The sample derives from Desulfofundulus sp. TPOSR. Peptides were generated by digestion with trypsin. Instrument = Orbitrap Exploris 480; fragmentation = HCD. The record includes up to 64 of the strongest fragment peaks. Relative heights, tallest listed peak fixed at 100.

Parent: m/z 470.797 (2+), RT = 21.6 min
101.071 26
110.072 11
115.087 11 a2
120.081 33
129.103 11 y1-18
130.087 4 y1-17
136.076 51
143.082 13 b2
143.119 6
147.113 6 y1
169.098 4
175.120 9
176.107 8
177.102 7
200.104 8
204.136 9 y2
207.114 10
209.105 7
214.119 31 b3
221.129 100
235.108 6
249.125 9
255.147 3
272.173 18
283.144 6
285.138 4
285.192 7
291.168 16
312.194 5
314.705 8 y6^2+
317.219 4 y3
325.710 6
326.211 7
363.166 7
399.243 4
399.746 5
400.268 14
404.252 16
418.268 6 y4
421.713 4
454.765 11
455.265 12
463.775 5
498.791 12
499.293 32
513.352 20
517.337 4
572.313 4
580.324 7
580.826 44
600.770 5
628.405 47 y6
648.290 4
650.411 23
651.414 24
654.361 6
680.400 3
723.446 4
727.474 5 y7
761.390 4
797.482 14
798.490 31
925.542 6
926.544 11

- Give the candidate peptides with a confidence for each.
  AAAVPLTLGK (99%)